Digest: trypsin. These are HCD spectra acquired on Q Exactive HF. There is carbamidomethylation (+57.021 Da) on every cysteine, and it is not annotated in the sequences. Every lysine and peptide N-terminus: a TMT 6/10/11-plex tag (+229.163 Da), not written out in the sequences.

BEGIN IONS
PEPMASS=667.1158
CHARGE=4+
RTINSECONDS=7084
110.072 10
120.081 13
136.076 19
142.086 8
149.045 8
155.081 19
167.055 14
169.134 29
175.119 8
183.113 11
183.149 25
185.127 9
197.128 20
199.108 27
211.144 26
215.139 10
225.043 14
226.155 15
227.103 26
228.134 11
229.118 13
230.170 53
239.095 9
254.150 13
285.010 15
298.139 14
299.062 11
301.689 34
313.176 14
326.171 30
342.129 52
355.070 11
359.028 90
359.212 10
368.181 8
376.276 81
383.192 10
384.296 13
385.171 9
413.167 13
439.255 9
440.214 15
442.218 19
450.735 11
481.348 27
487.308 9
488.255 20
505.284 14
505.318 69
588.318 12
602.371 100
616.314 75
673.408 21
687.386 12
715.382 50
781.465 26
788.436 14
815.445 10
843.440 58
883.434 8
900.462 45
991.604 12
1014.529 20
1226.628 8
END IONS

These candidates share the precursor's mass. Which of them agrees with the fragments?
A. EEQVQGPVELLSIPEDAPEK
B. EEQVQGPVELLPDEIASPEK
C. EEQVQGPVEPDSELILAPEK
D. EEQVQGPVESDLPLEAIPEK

(A)

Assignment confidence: secure, 99%
Assignments: y3+ at 602.371, y1+ at 376.276, b3+ at 616.314, y2+ at 505.318, b5+ at 843.440, tag ion at 230.170, internal PED at 342.129, b4+ at 715.382, b6+ at 900.462, y3++ at 301.689, internal PVE at 326.171, internal PV-CO at 169.134, internal PE-CO at 199.108, internal IP at 211.144, internal PE at 227.103, internal IP-CO at 183.149, y4+ at 673.408, internal PV at 197.128, b2+ at 488.255, y7+ at 1014.529, internal GP at 155.081, y5+ at 788.436, internal APE at 298.139, internal GPV at 254.150, internal PEDA at 413.167, internal VE at 229.118, a3+ at 588.318, a4+ at 687.386, internal QV at 228.134, b1+ at 359.212, internal GPVE at 383.192, a5+ at 815.445, y2-H2O+ at 487.308, internal PVEL at 439.255, b6-NH3+ at 883.434